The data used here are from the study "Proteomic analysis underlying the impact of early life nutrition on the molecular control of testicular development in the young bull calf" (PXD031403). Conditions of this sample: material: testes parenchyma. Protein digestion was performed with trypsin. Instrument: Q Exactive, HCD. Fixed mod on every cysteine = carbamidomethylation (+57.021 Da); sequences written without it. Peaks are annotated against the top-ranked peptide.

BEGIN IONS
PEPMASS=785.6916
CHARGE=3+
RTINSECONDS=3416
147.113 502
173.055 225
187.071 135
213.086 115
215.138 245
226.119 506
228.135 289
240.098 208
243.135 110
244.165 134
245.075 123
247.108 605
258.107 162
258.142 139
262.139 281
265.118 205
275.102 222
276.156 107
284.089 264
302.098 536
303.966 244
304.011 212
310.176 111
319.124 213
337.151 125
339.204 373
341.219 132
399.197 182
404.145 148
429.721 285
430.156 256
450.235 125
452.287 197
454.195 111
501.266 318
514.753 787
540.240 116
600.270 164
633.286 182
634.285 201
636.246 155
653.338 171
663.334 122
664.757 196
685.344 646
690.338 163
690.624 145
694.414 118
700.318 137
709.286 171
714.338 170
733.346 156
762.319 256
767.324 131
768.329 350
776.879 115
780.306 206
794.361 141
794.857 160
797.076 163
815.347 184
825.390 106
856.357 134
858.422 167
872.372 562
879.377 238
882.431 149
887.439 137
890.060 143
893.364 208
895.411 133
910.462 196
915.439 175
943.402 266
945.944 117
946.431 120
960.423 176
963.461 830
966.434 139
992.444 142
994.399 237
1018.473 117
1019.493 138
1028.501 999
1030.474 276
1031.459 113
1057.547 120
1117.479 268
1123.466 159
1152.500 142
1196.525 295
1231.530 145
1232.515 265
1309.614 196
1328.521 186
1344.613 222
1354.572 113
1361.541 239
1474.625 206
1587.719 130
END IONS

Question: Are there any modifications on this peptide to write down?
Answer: No.

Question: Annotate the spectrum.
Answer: 963.461 [y18^2]; 872.372 [y8]; 302.098 [b3]; 147.113 [y1]; 339.204 [int PQI]; 262.139 [y2]; 1117.479 [y11]; 943.402 [y9]; 1232.515 [y12]; 284.089 [b3-H2O]; 430.156 [b4]; 1361.541 [y13]; 173.055 [b2]; 1474.625 [y14]; 452.287 [int PQIL]; 815.347 [y7]; 399.197 [y3]; 794.857 [y15^2+i]; 794.361 [y15^2]; 700.318 [y6]; 1587.719 [y15]; 694.414 [int PQILLE]; 1018.473 [y19-H2O^2]

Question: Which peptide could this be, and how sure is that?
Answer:
* DGEQPQILLEDSSAGDDSVHDK (confident)

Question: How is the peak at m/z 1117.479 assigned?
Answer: That peak, m/z 1117.479, is y11: the last 11 residues (SSAGDDSVHDK), charge 1+.